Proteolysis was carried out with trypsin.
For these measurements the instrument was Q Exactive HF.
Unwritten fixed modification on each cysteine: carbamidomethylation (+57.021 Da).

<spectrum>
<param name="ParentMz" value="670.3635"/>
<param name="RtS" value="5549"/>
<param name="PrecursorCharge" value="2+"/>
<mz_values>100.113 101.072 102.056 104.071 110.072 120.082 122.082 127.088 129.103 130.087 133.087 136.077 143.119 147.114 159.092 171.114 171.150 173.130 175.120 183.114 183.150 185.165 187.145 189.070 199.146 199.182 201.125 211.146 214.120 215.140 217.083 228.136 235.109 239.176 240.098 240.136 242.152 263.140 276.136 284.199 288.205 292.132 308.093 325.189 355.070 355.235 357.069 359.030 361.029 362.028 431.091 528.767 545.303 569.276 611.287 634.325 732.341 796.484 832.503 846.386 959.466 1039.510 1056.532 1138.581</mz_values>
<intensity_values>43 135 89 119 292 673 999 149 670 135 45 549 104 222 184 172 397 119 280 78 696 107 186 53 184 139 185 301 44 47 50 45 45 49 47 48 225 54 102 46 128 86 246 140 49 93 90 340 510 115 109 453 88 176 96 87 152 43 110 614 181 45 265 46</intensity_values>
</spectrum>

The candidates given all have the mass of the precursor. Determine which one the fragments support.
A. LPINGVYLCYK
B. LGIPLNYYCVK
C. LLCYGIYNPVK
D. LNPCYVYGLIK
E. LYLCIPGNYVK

Selected: B, LGIPLNYYCVK. Matched b and y ion counts: 2 for A, 9 for B, 1 for C, 3 for D and 1 for E.

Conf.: 0.99
Ion assignments:
ion	m/z
y1-H2O	129.103
y1-NH3	130.087
Imm-Y	136.077
a2	143.119
y1	147.114
b2	171.114
b3	284.199
internal PLN	325.189
y8++	528.767
y4	569.276
y5	732.341
y6	846.386
y7	959.466
y8	1056.532